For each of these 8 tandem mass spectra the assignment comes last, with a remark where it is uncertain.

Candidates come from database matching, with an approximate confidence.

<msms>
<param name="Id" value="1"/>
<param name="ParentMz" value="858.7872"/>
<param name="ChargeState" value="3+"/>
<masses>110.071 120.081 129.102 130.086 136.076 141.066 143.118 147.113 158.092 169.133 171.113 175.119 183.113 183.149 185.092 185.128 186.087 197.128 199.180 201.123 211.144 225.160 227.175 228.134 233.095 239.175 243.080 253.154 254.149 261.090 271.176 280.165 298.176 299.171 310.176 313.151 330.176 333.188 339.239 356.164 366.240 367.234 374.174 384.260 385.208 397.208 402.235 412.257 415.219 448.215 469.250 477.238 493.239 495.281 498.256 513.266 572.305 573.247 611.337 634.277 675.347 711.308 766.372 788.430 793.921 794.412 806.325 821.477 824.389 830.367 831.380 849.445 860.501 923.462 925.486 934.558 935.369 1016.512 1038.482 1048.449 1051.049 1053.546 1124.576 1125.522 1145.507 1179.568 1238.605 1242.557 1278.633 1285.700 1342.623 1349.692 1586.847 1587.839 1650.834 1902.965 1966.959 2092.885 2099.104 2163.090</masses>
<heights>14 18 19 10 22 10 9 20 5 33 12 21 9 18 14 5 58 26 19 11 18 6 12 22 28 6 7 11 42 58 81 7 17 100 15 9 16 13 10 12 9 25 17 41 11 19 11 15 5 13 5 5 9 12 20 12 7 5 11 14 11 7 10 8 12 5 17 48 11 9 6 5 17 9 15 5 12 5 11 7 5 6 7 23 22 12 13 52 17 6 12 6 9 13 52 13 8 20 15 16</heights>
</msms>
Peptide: GGALLPVTSQPGFHMM[Oxidation]IPLLTSYK
How sure: uncertain
Could also be: GGALLPVTSQPGFHM[Oxidation]MIPLLTSYK (uncertain)
The fragments leave the site open.
Annotation (first sequence): y1 at 147.113, y2 at 310.176, y3 at 397.208, y4 at 498.256, y5 at 611.337, y7 at 821.477, y8 at 934.558, y11 at 1349.692, y11^2 at 675.347, y14 at 1650.834, y17 at 1966.959, y19 at 2163.090, b3 at 186.087, b4 at 299.171, b5 at 412.257, y1-H2O at 129.102, y1-NH3 at 130.086, y7-H2O^2 at 402.235, y11-CH4SO at 1285.700, y14-CH4SO at 1586.847, y17-CH4SO at 1902.965, y19-CH4SO at 2099.104, b22-NH3^2 at 1124.576, a3 at 158.092, a4 at 271.176, a5 at 384.260, PVT-H2O internal at 280.165, PVT internal at 298.176, SQP internal at 313.151, PVTS internal at 385.208, PVTSQ internal at 513.266, H immonium at 110.071, F immonium at 120.081, Y immonium at 136.076, y14-CH4SO isotope at 1587.839

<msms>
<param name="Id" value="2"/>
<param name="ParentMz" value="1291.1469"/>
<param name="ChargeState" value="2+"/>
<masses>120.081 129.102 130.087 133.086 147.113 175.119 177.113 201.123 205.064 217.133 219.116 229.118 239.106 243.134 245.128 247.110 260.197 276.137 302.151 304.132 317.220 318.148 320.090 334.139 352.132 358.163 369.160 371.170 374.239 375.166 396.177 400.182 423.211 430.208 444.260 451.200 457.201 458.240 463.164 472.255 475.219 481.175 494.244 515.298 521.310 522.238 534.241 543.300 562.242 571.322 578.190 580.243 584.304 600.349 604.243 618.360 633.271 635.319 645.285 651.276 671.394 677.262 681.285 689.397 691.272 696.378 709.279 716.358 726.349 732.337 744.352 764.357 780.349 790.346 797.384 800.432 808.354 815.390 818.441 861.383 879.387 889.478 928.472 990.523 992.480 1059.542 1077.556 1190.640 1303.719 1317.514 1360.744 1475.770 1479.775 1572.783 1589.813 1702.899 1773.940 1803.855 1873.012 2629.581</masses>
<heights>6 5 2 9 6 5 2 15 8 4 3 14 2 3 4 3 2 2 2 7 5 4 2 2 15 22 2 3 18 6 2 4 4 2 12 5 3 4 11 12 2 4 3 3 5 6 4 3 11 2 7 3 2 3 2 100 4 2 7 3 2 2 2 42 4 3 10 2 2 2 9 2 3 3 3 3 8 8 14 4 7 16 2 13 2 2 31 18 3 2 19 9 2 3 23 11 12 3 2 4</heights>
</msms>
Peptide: DLEFGM[Oxidation]VAINDGLLSTAEAPFGGIK
How sure: secure
Could also be: none
Theoretical neutral mass: 2580.2782 Da
Share of listed intensity explained: 78%
Backbone bonds with an ion: 21 of 24
Residues whose order the peaks leave open: D1-L2, F4-M6
Annotation: y1 at 147.113, y2 at 260.197, y3 at 317.220, y4 at 374.239, y5 at 521.310, y6 at 618.360, y7 at 689.397, y8 at 818.441, y9 at 889.478, y10 at 990.523, y11 at 1077.556, y12 at 1190.640, y13 at 1303.719, y14 at 1360.744, y15 at 1475.770, y16 at 1589.813, y17 at 1702.899, y18 at 1773.940, y19 at 1873.012, b2 at 229.118, b3 at 358.163, b6 at 709.279, b7 at 808.354, b8 at 879.387, b9 at 992.480, y1-H2O at 129.102, y1-NH3 at 130.087, y8-H2O at 800.432, y11-H2O at 1059.542, y16-NH3 at 1572.783, b6-CH4SO at 645.285, b6-H2O at 691.272, b7-CH4SO at 744.352, b7-H2O at 790.346, b8-CH4SO at 815.390, b8-H2O at 861.383, b9-CH4SO at 928.472, a2 at 201.123, GM[Oxidation] internal at 205.064, PF-CO internal at 217.133, M[Oxidation]V-CO internal at 219.116, LE internal at 243.134, PF internal at 245.128, M[Oxidation]V internal at 247.110, PFG internal at 302.151, GM[Oxidation]V internal at 304.132, M[Oxidation]VA internal at 318.148, EFG internal at 334.139, FGM[Oxidation] internal at 352.132, GM[Oxidation]VA internal at 375.166, INDG internal at 400.182, FGM[Oxidation]V internal at 451.200, PFGGI internal at 472.255, EFGM[Oxidation] internal at 481.175, F immonium at 120.081

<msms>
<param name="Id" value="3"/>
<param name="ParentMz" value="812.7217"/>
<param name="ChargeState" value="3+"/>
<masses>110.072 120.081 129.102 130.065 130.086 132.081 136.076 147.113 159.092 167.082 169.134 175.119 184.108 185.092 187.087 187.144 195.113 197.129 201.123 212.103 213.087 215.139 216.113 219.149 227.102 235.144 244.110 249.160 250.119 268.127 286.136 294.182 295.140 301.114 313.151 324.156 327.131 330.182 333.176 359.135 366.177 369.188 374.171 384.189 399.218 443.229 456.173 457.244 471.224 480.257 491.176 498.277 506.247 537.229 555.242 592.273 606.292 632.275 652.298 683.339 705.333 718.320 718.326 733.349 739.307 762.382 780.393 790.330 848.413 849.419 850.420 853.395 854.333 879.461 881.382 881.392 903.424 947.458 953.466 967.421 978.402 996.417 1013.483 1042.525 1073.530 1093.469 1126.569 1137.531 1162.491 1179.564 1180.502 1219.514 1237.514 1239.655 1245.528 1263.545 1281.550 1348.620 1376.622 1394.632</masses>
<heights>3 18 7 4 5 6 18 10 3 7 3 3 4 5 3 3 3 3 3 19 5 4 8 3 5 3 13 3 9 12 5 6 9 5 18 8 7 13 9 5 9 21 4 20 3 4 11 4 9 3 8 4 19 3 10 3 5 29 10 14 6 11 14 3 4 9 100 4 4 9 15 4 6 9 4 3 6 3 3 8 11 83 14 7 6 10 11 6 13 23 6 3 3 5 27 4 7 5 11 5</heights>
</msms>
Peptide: RPDHPDYDPSTLYVPPEFYK
How sure: secure
Could also be: none
Theoretical neutral mass: 2435.1434 Da
Share of listed intensity explained: 54%
Backbone bonds with an ion: 14 of 19
Residues whose order the peaks leave open: R1-D3, P5-D6, P16-E17, F18-Y19
Annotation: y1 at 147.113, y3 at 457.244, y5 at 683.339, y6 at 780.393, y7 at 879.461, y8 at 1042.525, b3 at 369.188, b4 at 506.247, b6 at 718.326, b7 at 881.392, b8 at 996.417, b9 at 1093.469, b10 at 1180.502, b11 at 1281.550, b12 at 1394.632, y1-H2O at 129.102, y1-NH3 at 130.086, y6-H2O at 762.382, b8-H2O at 978.402, b10-H2O at 1162.491, b11-H2O at 1263.545, b11-H2O^2 at 632.275, b12-H2O at 1376.622, a7 at 853.395, PS-H2O internal at 167.082, VP-CO internal at 169.134, PS internal at 185.092, TL-CO internal at 187.144, PP internal at 195.113, VP internal at 197.129, PD internal at 213.087, TL internal at 215.139, PE internal at 227.102, VPP internal at 294.182, PPE internal at 324.156, PEF internal at 374.171, PPEF internal at 471.224, PDYD internal at 491.176, H immonium at 110.072, F immonium at 120.081, Y immonium at 136.076

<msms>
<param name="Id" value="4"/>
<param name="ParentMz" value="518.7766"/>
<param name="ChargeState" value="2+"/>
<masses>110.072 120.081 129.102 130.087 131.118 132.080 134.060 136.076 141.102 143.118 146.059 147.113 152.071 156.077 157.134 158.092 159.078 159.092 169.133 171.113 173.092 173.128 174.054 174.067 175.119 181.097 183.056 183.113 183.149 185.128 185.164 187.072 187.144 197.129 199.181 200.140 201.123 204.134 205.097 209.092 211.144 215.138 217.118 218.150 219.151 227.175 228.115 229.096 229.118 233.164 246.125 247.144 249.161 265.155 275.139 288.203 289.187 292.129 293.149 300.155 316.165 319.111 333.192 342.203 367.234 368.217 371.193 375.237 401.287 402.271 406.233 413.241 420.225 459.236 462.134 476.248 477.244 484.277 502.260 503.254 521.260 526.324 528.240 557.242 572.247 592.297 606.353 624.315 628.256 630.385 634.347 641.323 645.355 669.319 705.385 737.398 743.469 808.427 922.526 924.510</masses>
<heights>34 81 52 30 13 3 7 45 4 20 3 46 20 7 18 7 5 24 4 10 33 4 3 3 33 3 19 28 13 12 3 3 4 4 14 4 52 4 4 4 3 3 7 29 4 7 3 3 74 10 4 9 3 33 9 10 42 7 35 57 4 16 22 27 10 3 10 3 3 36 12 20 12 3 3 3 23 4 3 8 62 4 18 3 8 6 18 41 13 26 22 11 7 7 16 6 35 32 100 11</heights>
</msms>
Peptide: LDALFGSWK
How sure: secure
Could also be: none
Theoretical neutral mass: 1035.5389 Da
Share of listed intensity explained: 34%
Backbone bonds with an ion: 7 of 8
Taxon: Spodoptera frugiperda
Residues whose order the peaks leave open: L1-D2
Annotation: y1 at 147.113, y2 at 333.192, y3 at 420.225, y4 at 477.244, y5 at 624.315, y6 at 737.398, y7 at 808.427, b2 at 229.118, b3 at 300.155, b4 at 413.241, y1-H2O at 129.102, y1-NH3 at 130.087, y2-NH3 at 316.165, y4-H2O at 459.236, a2 at 201.123, FGS internal at 292.129, F immonium at 120.081, W immonium at 159.092

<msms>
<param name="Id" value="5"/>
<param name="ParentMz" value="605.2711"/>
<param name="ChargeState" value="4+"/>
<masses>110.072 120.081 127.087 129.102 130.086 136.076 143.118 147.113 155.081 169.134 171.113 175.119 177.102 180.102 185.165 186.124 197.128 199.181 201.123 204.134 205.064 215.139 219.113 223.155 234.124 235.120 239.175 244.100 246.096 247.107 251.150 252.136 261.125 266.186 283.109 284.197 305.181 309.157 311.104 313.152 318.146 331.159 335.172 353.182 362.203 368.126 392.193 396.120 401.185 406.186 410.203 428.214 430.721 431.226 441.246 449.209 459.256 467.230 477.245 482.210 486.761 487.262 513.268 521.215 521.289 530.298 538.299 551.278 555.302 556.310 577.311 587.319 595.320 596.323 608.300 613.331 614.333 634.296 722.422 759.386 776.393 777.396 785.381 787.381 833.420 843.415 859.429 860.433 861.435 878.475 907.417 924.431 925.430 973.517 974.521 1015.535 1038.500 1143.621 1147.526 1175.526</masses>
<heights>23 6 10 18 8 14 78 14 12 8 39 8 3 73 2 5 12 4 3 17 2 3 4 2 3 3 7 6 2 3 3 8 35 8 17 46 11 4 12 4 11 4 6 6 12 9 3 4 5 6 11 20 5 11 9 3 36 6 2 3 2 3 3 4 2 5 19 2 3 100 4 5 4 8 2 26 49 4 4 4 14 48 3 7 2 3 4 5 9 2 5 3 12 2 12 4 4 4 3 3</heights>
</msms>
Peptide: LDNC[Carbamidomethyl]HSTPLHVAEYM[Oxidation]LDC[Carbamidomethyl]AR
How sure: probable
Could also be: none
Theoretical neutral mass: 2417.0562 Da
Share of listed intensity explained: 6%
Backbone bonds with an ion: 6 of 19
Residues whose order the peaks leave open: L1-H10, V11-A12, E13-M15, C18-A19
Annotation: y1 at 175.119, y3 at 406.186, y4 at 521.215, y5 at 634.296, b10 at 1175.526, b12^3 at 449.209, a2 at 201.123, a10 at 1147.526, H immonium at 110.072, Y immonium at 136.076

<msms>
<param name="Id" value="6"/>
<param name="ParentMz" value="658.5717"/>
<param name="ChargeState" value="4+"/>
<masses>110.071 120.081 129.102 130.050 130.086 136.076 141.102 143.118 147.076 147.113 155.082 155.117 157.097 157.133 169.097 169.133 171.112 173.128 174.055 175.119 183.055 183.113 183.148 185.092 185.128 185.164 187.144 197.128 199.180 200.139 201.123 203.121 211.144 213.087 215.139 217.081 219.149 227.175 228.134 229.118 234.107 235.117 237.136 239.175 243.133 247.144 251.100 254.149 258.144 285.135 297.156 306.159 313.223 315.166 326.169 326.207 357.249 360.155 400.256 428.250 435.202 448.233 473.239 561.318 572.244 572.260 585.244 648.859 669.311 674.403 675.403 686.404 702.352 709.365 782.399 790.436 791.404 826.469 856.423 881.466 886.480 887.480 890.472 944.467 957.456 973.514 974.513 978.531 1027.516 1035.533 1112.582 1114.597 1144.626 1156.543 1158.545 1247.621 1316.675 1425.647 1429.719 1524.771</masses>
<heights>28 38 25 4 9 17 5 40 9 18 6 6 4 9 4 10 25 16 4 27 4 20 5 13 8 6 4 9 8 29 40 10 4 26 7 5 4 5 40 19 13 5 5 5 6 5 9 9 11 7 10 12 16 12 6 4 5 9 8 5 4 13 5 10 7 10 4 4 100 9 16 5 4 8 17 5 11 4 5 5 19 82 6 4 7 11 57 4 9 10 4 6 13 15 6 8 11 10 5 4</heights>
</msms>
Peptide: LDPDFLVHFGNEPDGPVLPHEMR
How sure: secure
Could also be: none
Theoretical neutral mass: 2630.2588 Da
Share of listed intensity explained: 28%
Backbone bonds with an ion: 11 of 22
Residues whose order the peaks leave open: L1-D2, D4-E12, P13-D14, G15-P16
Annotation: y1 at 175.119, y2 at 306.159, y3 at 435.202, y4 at 572.260, y5 at 669.311, y6 at 782.399, y7 at 881.466, y9 at 1035.533, y11 at 1247.621, b2 at 229.118, b3 at 326.169, y17-NH3^2 at 957.456, a2 at 201.123, GPV internal at 254.149, PDF internal at 360.155, PDFL internal at 473.239, PDFLVH internal at 709.365, H immonium at 110.071, F immonium at 120.081

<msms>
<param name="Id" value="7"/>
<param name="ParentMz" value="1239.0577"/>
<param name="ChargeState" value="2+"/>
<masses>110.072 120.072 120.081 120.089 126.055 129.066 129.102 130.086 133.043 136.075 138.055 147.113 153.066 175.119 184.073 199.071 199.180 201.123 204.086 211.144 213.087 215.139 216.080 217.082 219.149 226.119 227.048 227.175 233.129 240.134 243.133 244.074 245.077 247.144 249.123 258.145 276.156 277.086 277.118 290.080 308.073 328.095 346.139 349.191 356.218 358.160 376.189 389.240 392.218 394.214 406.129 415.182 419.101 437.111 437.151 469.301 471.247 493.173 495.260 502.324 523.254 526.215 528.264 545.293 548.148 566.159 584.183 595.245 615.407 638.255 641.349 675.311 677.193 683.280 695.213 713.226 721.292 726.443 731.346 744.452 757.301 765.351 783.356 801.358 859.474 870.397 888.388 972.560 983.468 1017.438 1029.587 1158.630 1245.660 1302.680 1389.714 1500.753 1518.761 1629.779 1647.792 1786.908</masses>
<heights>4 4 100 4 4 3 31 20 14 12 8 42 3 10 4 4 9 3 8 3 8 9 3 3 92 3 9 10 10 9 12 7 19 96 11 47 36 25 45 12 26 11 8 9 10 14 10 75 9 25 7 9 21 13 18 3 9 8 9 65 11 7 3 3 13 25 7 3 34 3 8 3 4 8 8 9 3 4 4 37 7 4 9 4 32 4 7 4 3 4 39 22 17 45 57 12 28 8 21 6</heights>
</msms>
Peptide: FVFEC[Carbamidomethyl]M[Oxidation]EESGSEGLDELLLEK
How sure: secure
Could also be: none
Theoretical neutral mass: 2476.1026 Da
Share of listed intensity explained: 81%
Backbone bonds with an ion: 19 of 20
Residues whose order the peaks leave open: F1-V2
Annotation: y1 at 147.113, y2 at 276.156, y3 at 389.240, y4 at 502.324, y5 at 615.407, y6 at 744.452, y7 at 859.474, y8 at 972.560, y9 at 1029.587, y10 at 1158.630, y11 at 1245.660, y12 at 1302.680, y13 at 1389.714, y14 at 1518.761, y15 at 1647.792, b2 at 247.144, b3 at 394.214, b4 at 523.254, b5 at 683.280, y1-H2O at 129.102, y1-NH3 at 130.086, y2-H2O at 258.145, y6-H2O at 726.443, y14-H2O at 1500.753, y15-H2O at 1629.779, a2 at 219.149, a4 at 495.260, ES-H2O internal at 199.071, LL-CO internal at 199.180, EL-CO internal at 215.139, ES internal at 217.082, LL internal at 227.175, EL internal at 243.133, DE internal at 245.077, FE-CO internal at 249.123, M[Oxidation]E internal at 277.086, FE internal at 277.118, EC[Carbamidomethyl] internal at 290.080, C[Carbamidomethyl]M[Oxidation] internal at 308.073, ELL internal at 356.218, LDE internal at 358.160, VFE internal at 376.189, M[Oxidation]EE internal at 406.129, EGLD internal at 415.182, FEC[Carbamidomethyl] internal at 437.151, ELLL internal at 469.301, LDEL internal at 471.247, EC[Carbamidomethyl]M[Oxidation]E internal at 566.159, FEC[Carbamidomethyl]M[Oxidation] internal at 584.183, F immonium at 120.081, C(cam) immonium at 133.043

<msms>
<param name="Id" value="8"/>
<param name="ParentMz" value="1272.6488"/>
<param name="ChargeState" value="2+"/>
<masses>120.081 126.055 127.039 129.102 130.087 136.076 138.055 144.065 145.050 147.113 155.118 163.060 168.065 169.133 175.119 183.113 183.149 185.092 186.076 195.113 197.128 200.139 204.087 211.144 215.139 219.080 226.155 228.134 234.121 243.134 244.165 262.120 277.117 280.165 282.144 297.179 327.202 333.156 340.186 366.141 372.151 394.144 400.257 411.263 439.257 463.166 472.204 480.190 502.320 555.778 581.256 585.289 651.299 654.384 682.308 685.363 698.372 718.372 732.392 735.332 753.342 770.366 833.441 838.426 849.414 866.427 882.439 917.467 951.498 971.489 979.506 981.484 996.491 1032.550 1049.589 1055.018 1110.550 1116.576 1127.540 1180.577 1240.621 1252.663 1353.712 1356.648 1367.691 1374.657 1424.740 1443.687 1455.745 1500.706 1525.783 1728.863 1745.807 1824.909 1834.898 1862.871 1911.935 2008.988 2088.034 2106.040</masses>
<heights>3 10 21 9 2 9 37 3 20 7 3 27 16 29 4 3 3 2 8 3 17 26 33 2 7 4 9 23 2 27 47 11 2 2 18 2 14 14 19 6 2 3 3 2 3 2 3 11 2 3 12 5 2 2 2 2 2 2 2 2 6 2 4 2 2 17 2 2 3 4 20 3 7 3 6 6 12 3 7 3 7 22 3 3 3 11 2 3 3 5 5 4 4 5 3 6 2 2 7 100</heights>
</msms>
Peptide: IEPVPPSPSDTAIIMYTSGSTGVPK
How sure: secure
Could also be: none
Theoretical neutral mass: 2543.2829 Da
Share of listed intensity explained: 38%
Backbone bonds with an ion: 17 of 24
Residues whose order the peaks leave open: I1-E2, P8-D10, S18-T21, G22-V23
Annotation: y1 at 147.113, y2 at 244.165, y4 at 400.257, y8 at 732.392, y9 at 833.441, y10 at 996.491, y11 at 1127.540, y12 at 1240.621, y13 at 1353.712, y14 at 1424.740, y15 at 1525.783, y18 at 1824.909, y19 at 1911.935, y20 at 2008.988, y21 at 2106.040, b2 at 243.134, b3 at 340.186, b4 at 439.257, y1-H2O at 129.102, y1-NH3 at 130.087, y2-H2O at 226.155, y21-H2O at 2088.034, a2 at 215.139, a4 at 411.263, PPS internal at 282.144, PSDTA internal at 472.204, PPSPSD internal at 581.256, PSDTAI internal at 585.289, Y immonium at 136.076

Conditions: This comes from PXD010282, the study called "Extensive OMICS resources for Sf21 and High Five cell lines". Organisms in this study: Spodoptera frugiperda and Trichoplusia ni. Digested with trypsin. Fragment m/z values are singly charged equivalents where a charge could be assigned, and as recorded otherwise.